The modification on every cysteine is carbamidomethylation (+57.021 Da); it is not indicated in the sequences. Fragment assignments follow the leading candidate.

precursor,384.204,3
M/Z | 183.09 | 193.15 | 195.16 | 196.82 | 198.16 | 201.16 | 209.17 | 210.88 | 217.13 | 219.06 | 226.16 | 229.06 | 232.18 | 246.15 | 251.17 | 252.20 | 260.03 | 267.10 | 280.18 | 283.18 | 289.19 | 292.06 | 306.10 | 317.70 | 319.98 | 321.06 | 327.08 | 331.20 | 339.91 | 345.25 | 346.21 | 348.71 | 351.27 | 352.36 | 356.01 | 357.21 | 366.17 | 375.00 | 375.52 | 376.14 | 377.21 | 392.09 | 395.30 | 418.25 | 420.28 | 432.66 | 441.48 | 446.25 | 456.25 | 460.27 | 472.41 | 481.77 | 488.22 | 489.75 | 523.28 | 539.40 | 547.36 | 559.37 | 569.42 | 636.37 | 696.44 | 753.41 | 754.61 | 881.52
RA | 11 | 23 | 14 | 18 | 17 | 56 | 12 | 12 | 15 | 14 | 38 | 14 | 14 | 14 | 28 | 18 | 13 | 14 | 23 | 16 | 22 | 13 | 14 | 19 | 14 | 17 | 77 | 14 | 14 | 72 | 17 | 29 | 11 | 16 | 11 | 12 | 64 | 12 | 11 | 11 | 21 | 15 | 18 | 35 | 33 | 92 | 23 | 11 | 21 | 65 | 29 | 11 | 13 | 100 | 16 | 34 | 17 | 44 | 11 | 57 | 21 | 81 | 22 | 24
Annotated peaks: 232.18 y2, 280.18 y5(2+), 327.08 y9(3+), 345.25 y3, 348.71 y6(2+), 377.21 y7(2+), 441.48 y8(2+), 460.27 y4, 489.75 y9(2+), 559.37 y5, 696.44 y6, 753.41 y7, 881.52 y8
Peptide call: TAPQGHVDLGR
Assignment confidence: confident
Mods: none; Chemical formula: C48H79N17O16; Monoisotopic mass: 1149.5891 Da; Intensity explained: 36%; From protein: Farnesyl pyrophosphate synthase (Fdps, Q920E5); Position in protein: 177-187; Species: Mus musculus; Observed mass: 1149.590 Da; Stretches of unproven order: T1-A2, G10-R11

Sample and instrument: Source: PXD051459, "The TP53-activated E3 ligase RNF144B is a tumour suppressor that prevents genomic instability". Sample: Mus musculus. Experimental condition: material: oncogene-expressing (E1A, HRas G12V) mouse embryonic fibroblasts; genotype: control shRNA (Renilla); medium: DMEM with 10% FBS. The protein sample was treated with trypsin for digestion. Fragmentation by HCD; spectra measured on Orbitrap Eclipse. Fragments were measured at unit resolution, so match them within 0.5 m/z.